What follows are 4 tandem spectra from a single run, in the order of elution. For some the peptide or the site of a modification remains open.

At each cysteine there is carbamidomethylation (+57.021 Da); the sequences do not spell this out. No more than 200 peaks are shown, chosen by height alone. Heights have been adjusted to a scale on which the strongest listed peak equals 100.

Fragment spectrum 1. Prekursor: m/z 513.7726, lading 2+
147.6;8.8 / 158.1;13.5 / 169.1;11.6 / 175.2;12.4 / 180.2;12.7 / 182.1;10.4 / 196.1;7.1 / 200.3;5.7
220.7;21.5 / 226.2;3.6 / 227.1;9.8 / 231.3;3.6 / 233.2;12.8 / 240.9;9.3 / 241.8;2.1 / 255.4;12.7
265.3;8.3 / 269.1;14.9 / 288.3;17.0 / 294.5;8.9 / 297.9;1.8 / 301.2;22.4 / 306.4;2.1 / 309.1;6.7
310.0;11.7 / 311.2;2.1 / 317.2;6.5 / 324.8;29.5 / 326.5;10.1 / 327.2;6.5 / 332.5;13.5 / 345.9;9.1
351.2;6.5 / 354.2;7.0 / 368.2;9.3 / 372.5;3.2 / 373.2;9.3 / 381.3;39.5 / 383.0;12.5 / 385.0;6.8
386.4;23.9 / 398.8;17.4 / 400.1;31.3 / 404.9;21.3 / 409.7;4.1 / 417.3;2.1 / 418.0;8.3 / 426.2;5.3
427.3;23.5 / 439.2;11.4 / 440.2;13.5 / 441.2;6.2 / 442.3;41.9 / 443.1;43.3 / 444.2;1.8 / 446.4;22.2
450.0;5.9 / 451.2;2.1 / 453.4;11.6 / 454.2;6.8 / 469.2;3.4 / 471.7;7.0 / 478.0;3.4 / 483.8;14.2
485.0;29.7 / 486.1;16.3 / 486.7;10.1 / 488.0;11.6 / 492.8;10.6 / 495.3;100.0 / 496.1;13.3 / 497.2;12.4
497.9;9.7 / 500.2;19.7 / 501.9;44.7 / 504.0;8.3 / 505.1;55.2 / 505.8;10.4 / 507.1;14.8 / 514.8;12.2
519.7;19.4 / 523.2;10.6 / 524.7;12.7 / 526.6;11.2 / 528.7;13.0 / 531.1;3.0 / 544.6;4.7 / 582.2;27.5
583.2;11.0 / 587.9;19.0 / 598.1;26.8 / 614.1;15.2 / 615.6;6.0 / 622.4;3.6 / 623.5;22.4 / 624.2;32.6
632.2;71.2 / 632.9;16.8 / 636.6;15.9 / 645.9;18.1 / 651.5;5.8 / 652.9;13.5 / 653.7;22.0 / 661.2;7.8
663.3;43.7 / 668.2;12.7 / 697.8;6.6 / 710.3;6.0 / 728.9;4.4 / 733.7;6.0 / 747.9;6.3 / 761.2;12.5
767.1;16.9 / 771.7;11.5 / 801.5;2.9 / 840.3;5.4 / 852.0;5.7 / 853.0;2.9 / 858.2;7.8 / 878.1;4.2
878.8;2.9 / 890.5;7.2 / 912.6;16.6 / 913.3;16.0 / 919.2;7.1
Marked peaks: no ion series assigned
Leading candidate: no peptide assigned

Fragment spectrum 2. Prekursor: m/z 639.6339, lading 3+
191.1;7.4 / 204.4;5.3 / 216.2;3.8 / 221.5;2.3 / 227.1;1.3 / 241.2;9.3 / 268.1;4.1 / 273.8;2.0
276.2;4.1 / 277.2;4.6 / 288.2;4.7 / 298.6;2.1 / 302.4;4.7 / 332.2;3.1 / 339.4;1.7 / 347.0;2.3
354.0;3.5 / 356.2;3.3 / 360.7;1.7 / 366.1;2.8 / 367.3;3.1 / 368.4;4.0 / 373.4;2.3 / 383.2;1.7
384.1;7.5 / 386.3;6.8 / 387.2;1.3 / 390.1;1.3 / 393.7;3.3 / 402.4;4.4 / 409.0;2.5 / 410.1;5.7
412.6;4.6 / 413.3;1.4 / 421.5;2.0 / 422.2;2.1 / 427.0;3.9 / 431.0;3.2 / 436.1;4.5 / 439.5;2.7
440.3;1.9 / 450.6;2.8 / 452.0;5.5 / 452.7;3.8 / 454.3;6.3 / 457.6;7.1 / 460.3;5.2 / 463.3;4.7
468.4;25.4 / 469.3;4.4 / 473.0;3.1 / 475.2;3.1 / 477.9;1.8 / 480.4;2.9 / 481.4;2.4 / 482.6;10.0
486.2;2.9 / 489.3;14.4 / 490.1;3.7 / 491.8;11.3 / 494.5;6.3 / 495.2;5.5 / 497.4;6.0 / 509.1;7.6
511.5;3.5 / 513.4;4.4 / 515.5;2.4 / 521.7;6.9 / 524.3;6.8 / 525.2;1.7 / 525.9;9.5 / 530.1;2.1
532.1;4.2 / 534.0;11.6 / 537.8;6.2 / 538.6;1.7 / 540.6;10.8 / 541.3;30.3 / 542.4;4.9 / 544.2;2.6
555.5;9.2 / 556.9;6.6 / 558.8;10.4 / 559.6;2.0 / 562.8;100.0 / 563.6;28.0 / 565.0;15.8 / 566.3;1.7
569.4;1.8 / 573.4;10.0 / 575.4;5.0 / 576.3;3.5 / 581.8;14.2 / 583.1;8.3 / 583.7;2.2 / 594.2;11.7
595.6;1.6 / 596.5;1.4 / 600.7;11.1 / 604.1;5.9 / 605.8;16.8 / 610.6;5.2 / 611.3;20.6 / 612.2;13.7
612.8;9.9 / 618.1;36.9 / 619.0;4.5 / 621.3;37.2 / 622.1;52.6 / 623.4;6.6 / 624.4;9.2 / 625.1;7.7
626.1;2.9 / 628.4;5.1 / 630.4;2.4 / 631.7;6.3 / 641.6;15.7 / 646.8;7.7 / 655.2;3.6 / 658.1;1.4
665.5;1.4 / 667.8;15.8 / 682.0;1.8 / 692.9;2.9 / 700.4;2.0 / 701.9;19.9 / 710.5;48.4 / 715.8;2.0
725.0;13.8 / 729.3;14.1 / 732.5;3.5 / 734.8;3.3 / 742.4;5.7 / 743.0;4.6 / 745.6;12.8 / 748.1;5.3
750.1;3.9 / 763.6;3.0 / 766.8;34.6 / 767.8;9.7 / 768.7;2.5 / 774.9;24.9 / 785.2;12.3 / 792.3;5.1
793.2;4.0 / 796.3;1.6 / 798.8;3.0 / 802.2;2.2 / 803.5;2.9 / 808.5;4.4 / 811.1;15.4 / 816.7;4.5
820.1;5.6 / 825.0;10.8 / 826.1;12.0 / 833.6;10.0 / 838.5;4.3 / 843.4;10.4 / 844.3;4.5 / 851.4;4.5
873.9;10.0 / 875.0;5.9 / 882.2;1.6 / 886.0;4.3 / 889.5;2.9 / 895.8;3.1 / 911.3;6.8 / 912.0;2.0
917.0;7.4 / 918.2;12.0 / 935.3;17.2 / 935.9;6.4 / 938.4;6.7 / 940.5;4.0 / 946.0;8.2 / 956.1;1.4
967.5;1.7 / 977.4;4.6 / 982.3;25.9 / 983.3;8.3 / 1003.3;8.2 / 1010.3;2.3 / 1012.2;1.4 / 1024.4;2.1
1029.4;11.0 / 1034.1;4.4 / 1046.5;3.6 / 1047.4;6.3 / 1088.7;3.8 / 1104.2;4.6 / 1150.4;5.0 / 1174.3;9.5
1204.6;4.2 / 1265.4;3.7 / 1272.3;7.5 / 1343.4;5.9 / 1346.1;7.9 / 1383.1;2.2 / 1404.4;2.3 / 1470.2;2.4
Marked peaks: no ion series assigned
Leading candidate: not identified

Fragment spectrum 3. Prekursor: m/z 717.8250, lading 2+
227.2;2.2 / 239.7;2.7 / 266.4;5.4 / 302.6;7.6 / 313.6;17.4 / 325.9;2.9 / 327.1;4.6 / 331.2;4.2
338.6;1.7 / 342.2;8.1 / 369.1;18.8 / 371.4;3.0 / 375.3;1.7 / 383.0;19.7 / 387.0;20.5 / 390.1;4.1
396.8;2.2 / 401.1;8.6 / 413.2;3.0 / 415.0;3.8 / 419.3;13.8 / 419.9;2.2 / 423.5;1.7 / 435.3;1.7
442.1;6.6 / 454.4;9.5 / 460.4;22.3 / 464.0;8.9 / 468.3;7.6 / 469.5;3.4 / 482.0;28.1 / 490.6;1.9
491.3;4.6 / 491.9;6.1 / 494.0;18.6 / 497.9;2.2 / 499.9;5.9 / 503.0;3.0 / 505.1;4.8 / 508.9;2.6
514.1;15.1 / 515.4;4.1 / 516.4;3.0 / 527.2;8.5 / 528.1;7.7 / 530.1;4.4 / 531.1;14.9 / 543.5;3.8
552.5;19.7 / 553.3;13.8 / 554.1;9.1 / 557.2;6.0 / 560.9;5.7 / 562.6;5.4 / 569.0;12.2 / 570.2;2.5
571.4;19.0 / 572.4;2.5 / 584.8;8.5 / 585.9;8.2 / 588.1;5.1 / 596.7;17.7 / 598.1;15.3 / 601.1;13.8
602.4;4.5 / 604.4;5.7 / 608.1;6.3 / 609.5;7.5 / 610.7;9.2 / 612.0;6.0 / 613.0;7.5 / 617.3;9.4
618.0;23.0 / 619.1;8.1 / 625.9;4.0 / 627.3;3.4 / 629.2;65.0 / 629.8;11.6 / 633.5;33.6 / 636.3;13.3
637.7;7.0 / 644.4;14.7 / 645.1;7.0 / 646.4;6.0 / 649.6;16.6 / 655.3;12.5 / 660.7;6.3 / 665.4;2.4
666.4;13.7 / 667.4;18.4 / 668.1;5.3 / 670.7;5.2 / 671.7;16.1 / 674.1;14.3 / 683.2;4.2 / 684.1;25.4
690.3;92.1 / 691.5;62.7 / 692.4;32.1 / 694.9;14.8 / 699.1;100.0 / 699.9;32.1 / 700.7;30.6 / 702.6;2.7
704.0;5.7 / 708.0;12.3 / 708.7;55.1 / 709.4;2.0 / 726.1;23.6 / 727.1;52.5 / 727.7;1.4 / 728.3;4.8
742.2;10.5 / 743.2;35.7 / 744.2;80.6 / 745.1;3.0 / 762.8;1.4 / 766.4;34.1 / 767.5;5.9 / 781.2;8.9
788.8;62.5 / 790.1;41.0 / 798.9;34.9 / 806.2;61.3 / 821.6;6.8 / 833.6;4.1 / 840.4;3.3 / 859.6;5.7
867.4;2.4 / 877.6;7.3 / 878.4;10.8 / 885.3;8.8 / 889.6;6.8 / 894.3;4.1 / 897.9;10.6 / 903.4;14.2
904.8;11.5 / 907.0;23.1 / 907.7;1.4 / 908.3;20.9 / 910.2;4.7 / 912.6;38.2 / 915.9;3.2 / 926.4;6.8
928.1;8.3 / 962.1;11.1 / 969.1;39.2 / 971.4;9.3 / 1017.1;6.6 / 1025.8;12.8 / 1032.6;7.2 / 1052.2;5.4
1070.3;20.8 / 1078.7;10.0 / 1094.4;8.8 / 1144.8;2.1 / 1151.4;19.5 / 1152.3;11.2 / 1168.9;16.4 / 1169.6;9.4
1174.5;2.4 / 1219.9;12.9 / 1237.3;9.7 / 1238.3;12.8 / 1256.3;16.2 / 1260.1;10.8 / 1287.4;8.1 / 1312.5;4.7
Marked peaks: no ion series assigned
Leading candidate: none found

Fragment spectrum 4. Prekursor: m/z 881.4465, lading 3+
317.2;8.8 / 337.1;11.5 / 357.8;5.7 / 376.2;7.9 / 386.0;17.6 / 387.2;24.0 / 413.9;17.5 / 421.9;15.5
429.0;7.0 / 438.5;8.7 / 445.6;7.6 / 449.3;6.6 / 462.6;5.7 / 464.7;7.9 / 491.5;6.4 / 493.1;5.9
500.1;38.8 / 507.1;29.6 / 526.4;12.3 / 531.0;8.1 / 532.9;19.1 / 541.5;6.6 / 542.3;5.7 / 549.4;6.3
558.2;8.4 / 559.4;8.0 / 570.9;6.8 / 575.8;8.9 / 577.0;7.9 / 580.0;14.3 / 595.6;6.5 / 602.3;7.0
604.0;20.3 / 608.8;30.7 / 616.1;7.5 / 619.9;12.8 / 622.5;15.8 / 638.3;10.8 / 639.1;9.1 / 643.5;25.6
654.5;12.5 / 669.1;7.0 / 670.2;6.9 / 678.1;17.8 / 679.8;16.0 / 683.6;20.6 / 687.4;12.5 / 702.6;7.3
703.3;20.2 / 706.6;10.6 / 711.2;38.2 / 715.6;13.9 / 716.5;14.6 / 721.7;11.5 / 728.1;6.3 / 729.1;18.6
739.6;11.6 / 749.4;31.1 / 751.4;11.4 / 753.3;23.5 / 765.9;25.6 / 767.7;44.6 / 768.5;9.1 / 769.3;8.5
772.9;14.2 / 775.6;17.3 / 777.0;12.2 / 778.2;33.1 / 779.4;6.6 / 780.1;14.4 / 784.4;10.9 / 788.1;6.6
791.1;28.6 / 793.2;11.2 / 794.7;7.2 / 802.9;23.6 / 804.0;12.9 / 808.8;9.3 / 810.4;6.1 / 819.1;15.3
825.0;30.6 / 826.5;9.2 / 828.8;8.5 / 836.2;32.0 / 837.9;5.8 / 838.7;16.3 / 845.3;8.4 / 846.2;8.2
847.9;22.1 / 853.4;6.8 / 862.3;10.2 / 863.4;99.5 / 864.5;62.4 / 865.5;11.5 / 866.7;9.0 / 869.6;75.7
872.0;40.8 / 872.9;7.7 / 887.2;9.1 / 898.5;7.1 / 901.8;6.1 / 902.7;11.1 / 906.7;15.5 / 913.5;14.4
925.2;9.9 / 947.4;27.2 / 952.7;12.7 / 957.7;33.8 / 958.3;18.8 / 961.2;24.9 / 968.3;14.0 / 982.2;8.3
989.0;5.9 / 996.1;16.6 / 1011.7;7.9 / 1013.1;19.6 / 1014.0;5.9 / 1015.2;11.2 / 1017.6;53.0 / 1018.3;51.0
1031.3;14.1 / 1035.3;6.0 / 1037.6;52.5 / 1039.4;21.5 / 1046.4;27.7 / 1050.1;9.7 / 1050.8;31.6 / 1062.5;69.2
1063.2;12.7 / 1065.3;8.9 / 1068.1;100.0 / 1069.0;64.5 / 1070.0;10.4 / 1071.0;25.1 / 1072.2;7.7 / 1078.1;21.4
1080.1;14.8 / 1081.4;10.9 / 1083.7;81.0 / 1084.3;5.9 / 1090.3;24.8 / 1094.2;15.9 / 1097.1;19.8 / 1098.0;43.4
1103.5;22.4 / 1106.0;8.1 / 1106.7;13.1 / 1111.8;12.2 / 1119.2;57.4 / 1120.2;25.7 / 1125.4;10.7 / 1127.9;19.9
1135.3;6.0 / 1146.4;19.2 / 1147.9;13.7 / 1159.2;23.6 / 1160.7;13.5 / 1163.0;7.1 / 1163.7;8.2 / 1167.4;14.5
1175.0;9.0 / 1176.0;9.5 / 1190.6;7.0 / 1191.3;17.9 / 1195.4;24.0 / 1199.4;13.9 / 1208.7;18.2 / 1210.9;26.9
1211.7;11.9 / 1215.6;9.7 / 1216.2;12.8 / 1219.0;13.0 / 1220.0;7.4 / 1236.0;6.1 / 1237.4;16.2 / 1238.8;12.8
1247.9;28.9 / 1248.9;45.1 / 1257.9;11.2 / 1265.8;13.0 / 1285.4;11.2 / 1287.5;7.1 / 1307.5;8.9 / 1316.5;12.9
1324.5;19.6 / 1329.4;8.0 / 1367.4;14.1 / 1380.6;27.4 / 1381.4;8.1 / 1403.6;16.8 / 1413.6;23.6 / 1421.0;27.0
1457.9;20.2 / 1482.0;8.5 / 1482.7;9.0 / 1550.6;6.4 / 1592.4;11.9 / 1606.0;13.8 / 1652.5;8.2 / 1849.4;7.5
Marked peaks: 507.1 [y4], 778.2 [y7], 1037.6 [y9], 716.5 [y13(2+)], 772.9 [y14(2+)], 1127.9 [y20(2+)], 711.2 [b13(2+)], 767.7 [b14(2+)], 961.2 [b18(2+)], 1017.6 [b19(2+)], 1111.8 [b21(2+)], 1248.9 [b23(2+)], 901.8 [y16-H2O(2+)], 779.4 [y7 13C]
Leading candidate: SQDGTGEFYILPLLACVGITSLCK
Posterior probability: 55%
Other possibilities: other (confidence 45%)

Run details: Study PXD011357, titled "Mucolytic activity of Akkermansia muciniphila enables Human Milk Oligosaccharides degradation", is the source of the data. The sample was sourced from Akkermansia muciniphila ATCC BAA-835. Cell pellets lysed in SDS/DTT buffer by sonication; 40 µg protein run on a Bis-Tris gel, each lane cut into 3 slices, in-gel trypsin digestion; nLC-MS/MS on LTQ-Orbitrap XL, MaxQuant label-free quantification. Recorded for this sample: strain: Muc T (ATCC BAA-835); material: cells; genotype: wild type; medium: basal medium with 0.5% purified mucin; time: 15 h. The protease here was trypsin. Fragmentation | CID. Fragments were measured at unit resolution, so match them within 0.5 m/z.